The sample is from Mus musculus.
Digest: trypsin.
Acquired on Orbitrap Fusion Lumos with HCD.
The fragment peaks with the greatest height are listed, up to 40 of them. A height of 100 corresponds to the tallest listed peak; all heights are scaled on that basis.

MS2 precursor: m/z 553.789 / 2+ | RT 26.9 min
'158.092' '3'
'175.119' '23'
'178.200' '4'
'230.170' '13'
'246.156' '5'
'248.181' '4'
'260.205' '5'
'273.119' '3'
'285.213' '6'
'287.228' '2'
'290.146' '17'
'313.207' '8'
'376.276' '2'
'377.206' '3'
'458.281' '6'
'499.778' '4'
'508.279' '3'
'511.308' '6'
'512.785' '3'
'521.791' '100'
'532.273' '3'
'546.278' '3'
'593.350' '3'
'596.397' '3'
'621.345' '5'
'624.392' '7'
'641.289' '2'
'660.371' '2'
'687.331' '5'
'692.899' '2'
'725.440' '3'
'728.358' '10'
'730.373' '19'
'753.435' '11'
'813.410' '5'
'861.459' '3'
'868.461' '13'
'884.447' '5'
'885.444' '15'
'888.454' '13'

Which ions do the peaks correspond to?
- y1, 175.119
- y2, 290.146
- y4, 532.273
- y6, 730.373
- b1, 377.206
- y1-NH3, 158.092
- y2-NH3, 273.119
- b3-CH4SO, 511.308
- b4-CH4SO, 624.392
- b5-CH4SO, 753.435
- b6-CH4SO, 868.461
- prec-CH4SO(2+), 521.791
- tag ion, 230.170

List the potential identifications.
(+229.16)-M(+15.99)PTLEDR
Est. probability: 99%

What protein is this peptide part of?
Cytochrome P450 2F2 (Cyp2f2, P33267), residues 337 to 343.